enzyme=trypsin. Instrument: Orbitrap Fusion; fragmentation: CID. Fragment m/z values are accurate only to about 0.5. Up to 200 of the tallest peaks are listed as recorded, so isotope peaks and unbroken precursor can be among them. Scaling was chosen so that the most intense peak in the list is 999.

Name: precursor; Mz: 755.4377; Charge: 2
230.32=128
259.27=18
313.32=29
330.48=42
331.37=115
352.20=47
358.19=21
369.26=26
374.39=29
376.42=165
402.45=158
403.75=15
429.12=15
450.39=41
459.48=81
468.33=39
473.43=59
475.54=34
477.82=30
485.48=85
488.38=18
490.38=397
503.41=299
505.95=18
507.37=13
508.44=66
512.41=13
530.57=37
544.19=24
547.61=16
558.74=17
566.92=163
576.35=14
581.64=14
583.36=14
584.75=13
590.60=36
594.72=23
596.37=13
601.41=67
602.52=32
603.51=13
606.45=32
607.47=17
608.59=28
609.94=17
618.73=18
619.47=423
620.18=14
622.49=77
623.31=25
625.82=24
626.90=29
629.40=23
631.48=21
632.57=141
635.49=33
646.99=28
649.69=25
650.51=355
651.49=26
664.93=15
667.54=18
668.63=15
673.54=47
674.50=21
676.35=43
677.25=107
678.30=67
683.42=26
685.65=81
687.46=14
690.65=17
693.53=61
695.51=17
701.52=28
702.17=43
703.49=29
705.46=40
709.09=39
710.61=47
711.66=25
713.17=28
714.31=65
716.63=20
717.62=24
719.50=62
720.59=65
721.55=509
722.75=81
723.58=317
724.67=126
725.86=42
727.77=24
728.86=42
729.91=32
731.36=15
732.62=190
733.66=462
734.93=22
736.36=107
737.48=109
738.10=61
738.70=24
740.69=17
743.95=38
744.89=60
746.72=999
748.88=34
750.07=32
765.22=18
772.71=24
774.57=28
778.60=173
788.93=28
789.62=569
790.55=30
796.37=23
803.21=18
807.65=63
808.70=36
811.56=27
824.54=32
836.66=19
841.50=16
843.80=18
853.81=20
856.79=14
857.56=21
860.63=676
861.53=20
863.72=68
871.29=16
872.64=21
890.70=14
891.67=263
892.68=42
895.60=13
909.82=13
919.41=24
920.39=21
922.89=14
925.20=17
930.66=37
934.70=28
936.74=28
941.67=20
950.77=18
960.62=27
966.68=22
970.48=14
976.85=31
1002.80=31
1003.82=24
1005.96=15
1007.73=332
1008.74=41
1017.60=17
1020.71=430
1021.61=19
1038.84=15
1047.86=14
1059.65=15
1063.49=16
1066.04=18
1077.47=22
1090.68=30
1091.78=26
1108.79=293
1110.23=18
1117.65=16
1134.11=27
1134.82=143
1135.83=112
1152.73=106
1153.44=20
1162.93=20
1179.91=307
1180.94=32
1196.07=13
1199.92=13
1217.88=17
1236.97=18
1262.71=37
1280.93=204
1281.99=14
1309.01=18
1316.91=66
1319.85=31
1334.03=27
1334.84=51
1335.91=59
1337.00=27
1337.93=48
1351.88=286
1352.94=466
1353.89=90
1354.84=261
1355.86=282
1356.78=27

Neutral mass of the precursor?
Result 1508.861 Da; calc: (m/z − 1.00728) × 2.

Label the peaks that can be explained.
746.72,prec-H2O^2
860.63,y6
789.62,y5
721.55,b5
1020.71,b8
619.47,y3
490.38,y2
650.51,b4
1007.73,y7
1179.91,y9
503.41,b3
1108.79,y8
891.67,b7
732.62,y4
778.60,b6
376.42,y1
402.45,b2
1134.82,b9
632.57,b4-H2O
331.37,b1
1135.83,b9+i
485.48,b3-H2O
722.75,b5+i
622.49,a4
473.43,y2-NH3
892.68,b7+i
1008.74,y7+i
475.54,a3
1180.94,y9+i
790.55,y5+i
374.39,a2
703.49,b5-H2O
651.49,b4+i
861.53,y6+i
1021.61,b8+i

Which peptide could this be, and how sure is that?
  (tmt)-TATFAGIENK(tmt) (very high, 99%)

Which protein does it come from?
Electrogenic aspartate/glutamate antiporter SLC25A12, mitochondrial (Slc25a12, Q8BH59), residues 643 to 652.

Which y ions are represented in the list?
y1, y2, y3, y4, y5, y6, y7, y8 and y9.

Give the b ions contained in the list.
b1, b2, b3, b4, b5, b6, b7, b8 and b9.

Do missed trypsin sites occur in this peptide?
Count: 0.